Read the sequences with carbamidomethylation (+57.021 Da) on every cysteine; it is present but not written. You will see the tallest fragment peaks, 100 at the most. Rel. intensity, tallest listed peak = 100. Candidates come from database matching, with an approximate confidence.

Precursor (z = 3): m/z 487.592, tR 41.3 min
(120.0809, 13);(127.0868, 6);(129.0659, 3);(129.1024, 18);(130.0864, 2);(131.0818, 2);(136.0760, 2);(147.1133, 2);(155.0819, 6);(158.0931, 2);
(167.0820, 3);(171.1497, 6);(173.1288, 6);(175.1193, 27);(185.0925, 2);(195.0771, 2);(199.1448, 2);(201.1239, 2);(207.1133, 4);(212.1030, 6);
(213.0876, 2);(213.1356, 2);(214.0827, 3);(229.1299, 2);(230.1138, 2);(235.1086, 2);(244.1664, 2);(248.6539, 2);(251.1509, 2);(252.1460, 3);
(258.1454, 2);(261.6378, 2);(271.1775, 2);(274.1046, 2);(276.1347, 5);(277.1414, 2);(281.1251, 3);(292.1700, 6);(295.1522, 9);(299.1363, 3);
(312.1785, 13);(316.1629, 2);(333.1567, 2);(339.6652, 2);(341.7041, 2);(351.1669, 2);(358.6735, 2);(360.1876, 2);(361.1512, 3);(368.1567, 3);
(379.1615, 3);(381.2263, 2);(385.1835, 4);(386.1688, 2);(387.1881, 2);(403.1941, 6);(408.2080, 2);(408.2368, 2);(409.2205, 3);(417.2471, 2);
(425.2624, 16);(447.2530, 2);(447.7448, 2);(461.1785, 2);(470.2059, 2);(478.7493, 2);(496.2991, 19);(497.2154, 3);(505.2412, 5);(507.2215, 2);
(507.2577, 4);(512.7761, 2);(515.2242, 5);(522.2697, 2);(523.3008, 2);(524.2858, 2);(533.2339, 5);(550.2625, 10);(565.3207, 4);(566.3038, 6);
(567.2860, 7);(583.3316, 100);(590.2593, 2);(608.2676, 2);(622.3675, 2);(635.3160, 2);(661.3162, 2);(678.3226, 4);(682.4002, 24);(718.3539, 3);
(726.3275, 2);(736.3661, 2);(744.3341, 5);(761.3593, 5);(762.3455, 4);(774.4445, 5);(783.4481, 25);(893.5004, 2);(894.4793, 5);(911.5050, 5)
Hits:
1) (+43.01)-KGSSFQTVSALHR - 0.99
PTMs: carbamylation on the N-terminus
Formula: C62H101N21O20
Theoretical neutral mass: 1459.7532 Da
Matched intensity: 70%
Backbone bonds with an ion: 11 of 12
Neutral mass: 1459.754 Da
Fragment assignments:
120.0809: imm(F)
158.0931: y1-NH3
173.1288: TV-CO internal
175.1193: y1
201.1239: TV internal
207.1133: SF-CO internal
212.1030: b2-NH3
213.1356: y3 2+
229.1299: b2
230.1138: QT internal
235.1086: SF internal
248.6539: y4 2+
251.1509: LH internal
258.1454: VSA internal
276.1347: FQ internal
292.1700: y5 2+
295.1522: y2-NH3
299.1363: b3-NH3
312.1785: y2
316.1629: b3
339.6652: b6 2+
341.7041: y6 2+
379.1615: GSSF internal
385.1835: b4-H2O
386.1688: b4-NH3
403.1941: b4
408.2368: y3-NH3
409.2205: SALH internal
425.2624: y3
447.2530: y8-H2O 2+
447.7448: y8-NH3 2+
496.2991: y4
522.2697: a5
533.2339: b5-NH3
550.2625: b5
565.3207: y5-H2O
566.3038: y5-NH3
583.3316: y5
635.3160: b12-NH3 2+
678.3226: b6
682.4002: y6
761.3593: b7-H2O
762.3455: b7-NH3
783.4481: y7
893.5004: y8-H2O
894.4793: y8-NH3
911.5050: y8

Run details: The sample analysed here came from Homo sapiens. Conditions of this sample: clinical group: histologically normal; time: fetal; material: heart; extract: basic reversed-phase peptide fractionation; method: basic reversed-phase fractionation, LTQ Orbitrap Elite; fraction: 14. The proteins had been digested by trypsin. Method used for fragmentation: HCD.